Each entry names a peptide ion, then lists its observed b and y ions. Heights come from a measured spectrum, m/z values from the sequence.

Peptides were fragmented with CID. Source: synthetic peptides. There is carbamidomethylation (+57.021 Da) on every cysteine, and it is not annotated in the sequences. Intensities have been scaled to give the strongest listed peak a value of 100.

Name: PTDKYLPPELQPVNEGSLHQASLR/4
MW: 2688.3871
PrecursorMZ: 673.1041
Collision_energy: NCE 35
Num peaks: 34
408.219 1 b7^2
437.565 1 y12^3
442.230 2 b4
456.745 2 b8^2
469.916 15 y13^3
484.767 1 y9^2
512.602 2 y14^3
521.266 5 b9^2
550.297 2 y15^3
574.331 1 y5
577.808 12 b10^2
605.293 1 b5
606.310 7 y11^2
625.662 2 y17^3
641.838 35 b11^2
655.844 4 y12^2
658.013 45 y18^3
695.708 3 y19^3
704.371 100 y13^2
706.029 7 b19^3
711.390 2 y6
718.377 20 b6
768.400 9 y14^2
815.430 2 b7
824.474 4 y7
831.103 2 y22^3
864.785 2 y23^3
889.952 2 b16^2
937.990 6 y17^2
968.527 1 y9
986.516 1 y18^2
1041.525 4 b9
1154.609 2 b10
1282.668 2 b11

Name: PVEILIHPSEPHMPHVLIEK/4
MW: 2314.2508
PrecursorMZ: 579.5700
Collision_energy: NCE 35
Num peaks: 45
197.128 6 b2
276.155 2 y2
279.173 3 y7^3
326.171 6 b3
369.729 5 y6^2
389.239 2 y3
401.745 15 b7^2
418.255 17 y7^2
439.255 5 b4
450.271 19 b8^2
483.776 4 y8^2
493.787 5 b9^2
502.324 4 y4
505.266 34 y13^3
526.610 2 b14^3
550.952 13 y14^3
552.339 16 b5
558.308 24 b10^2
588.647 3 y15^3
600.832 40 y10^2
601.392 52 y5
605.319 3 b16^3
606.835 5 b11^2
626.342 11 y16^3
643.013 9 b17^3
664.036 18 y17^3
665.423 10 b6
675.364 21 b12^2
680.708 4 b18^3
707.050 100 y18^3
708.869 5 y12^2
723.722 14 b19^3
738.451 5 y6
740.073 18 y19^3
740.884 14 b13^2
757.395 61 y13^2
802.482 9 b7
825.925 11 y14^2
835.504 26 y7
857.940 1 b15^2
882.467 4 y15^2
939.009 5 y16^2
964.017 2 b17^2
966.544 5 y8
995.551 2 y17^2

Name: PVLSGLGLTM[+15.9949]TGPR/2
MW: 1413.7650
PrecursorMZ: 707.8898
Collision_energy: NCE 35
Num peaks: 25
272.172 4 y2
310.213 11 b3
329.193 8 y3
397.245 8 b4
430.241 13 y4
454.266 13 b5
509.771 2 y10^2
553.287 2 y11^2
567.350 32 b6
577.276 20 y5
609.829 25 y12^2
624.372 9 b7
659.363 4 y13^2
678.324 45 y6
737.456 14 b8
791.408 22 y7
838.503 9 b9
848.429 100 y8
961.514 19 y9
985.539 7 b10
1018.535 35 y10
1086.586 4 b11
1105.567 41 y11
1143.608 4 b12
1218.651 27 y12

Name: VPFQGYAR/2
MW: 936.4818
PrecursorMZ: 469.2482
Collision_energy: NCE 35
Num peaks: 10
175.119 1 y1
197.128 3 b2
246.156 1 y2
344.197 2 b3
371.188 8 y6^2
419.714 100 y7^2
466.241 2 y4
594.299 11 y5
741.368 19 y6
838.421 5 y7

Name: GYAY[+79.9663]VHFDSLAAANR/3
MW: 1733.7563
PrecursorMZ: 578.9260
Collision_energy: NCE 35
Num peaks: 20
221.092 6 b2
292.129 3 b3
360.199 3 y3
409.212 3 y8^2
431.236 7 y4
502.273 9 y5
517.194 2 b8^2
535.159 3 b4
551.275 5 y10^2
560.710 12 b9^2
600.810 5 y11^2
615.357 1 y6
617.252 6 b10^2
652.771 3 b11^2
688.290 3 b12^2
702.389 2 y7
722.324 22 y12^2
723.808 3 b13^2
757.843 100 y13^2
817.416 1 y8

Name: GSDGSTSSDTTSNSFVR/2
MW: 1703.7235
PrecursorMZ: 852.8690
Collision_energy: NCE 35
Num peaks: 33
260.088 1 b3
274.187 5 y2
404.141 6 b5
421.256 17 y3
456.233 1 y8^2
505.189 4 b6
508.288 29 y4
557.262 1 y10^2
592.221 7 b7
622.331 29 y5
651.302 2 y12^2
679.253 6 b8
694.818 4 y13^2
709.363 62 y6
723.329 12 y14^2
780.842 11 y15^2
794.280 24 b9
810.410 59 y7
824.358 1 y16^2
895.328 13 b10
911.458 60 y8
996.375 17 b11
1026.485 62 y9
1083.407 9 b12
1113.517 100 y10
1197.450 11 b13
1200.549 90 y11
1284.482 7 b14
1301.597 51 y12
1388.629 6 y13
1431.551 4 b15
1445.650 2 y14
1530.619 17 b16

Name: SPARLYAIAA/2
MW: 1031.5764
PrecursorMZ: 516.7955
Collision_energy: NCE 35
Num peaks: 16
161.092 11 y2
185.092 4 b2
256.129 2 b3
274.176 3 y3
345.213 5 y4
380.211 2 b7^2
436.753 32 b8^2
472.272 100 b9^2
473.279 31 y9^2
508.277 32 y5
525.314 1 b5
688.378 11 b6
759.415 12 b7
848.499 1 y8
872.499 43 b8
943.536 2 b9

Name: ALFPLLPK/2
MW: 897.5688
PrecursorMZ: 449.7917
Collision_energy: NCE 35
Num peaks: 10
185.128 31 b2
244.166 6 y2
332.197 22 b3
357.250 1 y3
357.731 53 y6^2
414.273 4 y7^2
429.250 2 b4
567.386 53 y5
655.418 8 b6
714.455 100 y6

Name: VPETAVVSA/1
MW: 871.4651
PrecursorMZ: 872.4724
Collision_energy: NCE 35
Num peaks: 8
326.171 2 b3
427.219 2 b4
498.256 31 b5
547.309 2 y6
597.324 97 b6
696.393 100 b7
773.404 3 y8
783.425 16 b8

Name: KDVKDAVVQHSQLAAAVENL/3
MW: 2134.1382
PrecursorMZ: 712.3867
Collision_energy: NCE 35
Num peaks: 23
244.129 2 b2
246.145 7 y2
293.663 5 b5^2
343.198 2 b3
375.187 6 y3
474.256 3 y4
545.293 5 y5
560.809 3 b10^2
616.330 3 y6
640.833 1 y12^2
657.357 1 b6
687.367 3 y7
690.367 2 y13^2
724.896 8 b13^2
760.415 17 b14^2
795.934 30 b15^2
831.452 59 b16^2
832.934 19 y16^2
880.986 100 b17^2
896.981 2 y17^2
945.508 97 b18^2
946.515 43 y18^2
1004.029 37 y19^2

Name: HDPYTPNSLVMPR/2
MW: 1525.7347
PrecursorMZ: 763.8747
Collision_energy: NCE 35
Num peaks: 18
253.093 27 b2
272.172 2 y2
403.212 4 y3
502.281 2 y4
507.774 2 y9^2
513.209 2 b4
614.257 4 b5
615.365 2 y5
637.832 11 y11^2
695.345 7 y12^2
702.397 1 y6
913.492 28 y8
1014.540 9 y9
1124.537 3 b10
1177.603 2 y10
1255.578 3 b11
1274.656 100 y11
1389.683 5 y12